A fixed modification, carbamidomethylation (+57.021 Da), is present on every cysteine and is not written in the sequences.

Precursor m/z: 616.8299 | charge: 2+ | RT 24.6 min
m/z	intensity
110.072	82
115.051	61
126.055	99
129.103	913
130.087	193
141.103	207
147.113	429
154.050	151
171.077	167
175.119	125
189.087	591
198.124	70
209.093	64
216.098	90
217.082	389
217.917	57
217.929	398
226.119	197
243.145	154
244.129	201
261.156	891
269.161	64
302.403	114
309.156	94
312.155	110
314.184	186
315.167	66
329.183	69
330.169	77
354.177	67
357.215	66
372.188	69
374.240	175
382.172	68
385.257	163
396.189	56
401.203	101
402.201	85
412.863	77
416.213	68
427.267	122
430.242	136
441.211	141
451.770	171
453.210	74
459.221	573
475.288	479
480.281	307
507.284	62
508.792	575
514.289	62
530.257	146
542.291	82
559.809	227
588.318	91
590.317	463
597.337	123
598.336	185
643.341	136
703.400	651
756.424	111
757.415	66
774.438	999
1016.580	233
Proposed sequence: SEK[+114.0429]ALDTLNK
How sure: very high, 99%
Modifications: a diglycine remnant of ubiquitin on K3
Theoretical neutral mass: 1231.6408 Da
Precursor error: +3.6 ppm
Share of listed intensity explained: 70%
Cleavages seen: 8 of 9
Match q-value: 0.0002
Species: Homo sapiens
Neutral mass: 1231.645 Da
Residues whose order the peaks leave open: S1-E2
Matched peaks: 129.103: y1-H2O, 130.087: y1-NH3, 147.113: y1, 189.087: a2, 217.082: b2, 243.145: y2-H2O, 244.129: y2-NH3, 261.156: y2, 312.155: LDT-H2O internal, 314.184: K[+114.0429]A internal, 329.183: TLN internal, 330.169: LDT internal, 354.177: EK[+114.0429]-H2O internal, 357.215: y3-NH3, 372.188: EK[+114.0429] internal, 374.240: y3, 401.203: ALDT internal, 427.267: K[+114.0429]AL internal, 441.211: b3-H2O, 459.221: b3, 475.288: y4, 508.792: y8 2+, 530.257: b4, 542.291: K[+114.0429]ALD internal, 590.317: y5, 643.341: b5, 703.400: y6, 756.424: y7-H2O, 757.415: y7-NH3, 774.438: y7, 1016.580: y8

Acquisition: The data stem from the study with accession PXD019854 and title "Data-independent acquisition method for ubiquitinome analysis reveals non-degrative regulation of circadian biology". In terms of species, the sample is from Homo sapiens. The sample: strain: U2OS; material: cells; treatment: MG132 (proteasome inhibitor); dose: 10 µM; time: 4 h; medium: DMEM with 10% fetal bovine serum; extract: diGly (K-ε-GG) antibody enrichment; fraction: pool P1. enzyme=trypsin. MS/MS on Q Exactive, fragmentation by HCD.